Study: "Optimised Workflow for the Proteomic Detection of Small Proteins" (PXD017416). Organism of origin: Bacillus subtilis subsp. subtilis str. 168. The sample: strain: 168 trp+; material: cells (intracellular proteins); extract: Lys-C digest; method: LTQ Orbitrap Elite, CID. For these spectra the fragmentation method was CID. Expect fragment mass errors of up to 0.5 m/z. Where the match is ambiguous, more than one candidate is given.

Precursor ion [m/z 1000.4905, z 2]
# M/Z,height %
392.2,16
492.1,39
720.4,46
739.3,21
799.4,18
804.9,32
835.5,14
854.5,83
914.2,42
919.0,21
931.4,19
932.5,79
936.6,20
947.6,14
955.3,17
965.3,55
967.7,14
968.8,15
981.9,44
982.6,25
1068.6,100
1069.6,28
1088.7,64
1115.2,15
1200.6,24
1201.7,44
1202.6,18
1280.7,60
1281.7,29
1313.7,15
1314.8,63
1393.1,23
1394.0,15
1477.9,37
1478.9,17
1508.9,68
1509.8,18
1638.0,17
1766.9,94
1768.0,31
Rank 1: YEVMYIIRPN(deam)IDEESK (99%)
Formula: C89H138N20O30S
Error: +2.8 ppm
Matched intensity: 73%
Bonds covered: 12 of 15
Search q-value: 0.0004
Protein: Small ribosomal subunit protein bS6 (rpsF, P21468)
Position in protein: 4-19
Protein's organism: Bacillus subtilis
Stretches of unproven order: Y1-E2, I11-D12, S15-K16
Ion assignments:
392.2	b3
492.1	y4
720.4	y6
739.3	y12 2+
799.4	b6
804.9	y13 2+
835.5	y7
854.5	y14 2+
932.5	y8
1068.6	b8
1069.6	b8 isotope
1088.7	y9
1201.7	y10
1202.6	y10 isotope
1280.7	b10
1281.7	b10 isotope
1314.8	y11
1477.9	y12
1478.9	y12 isotope
1508.9	b12
1509.8	b12 isotope
1638.0	b13
1766.9	b14
1768.0	b14 isotope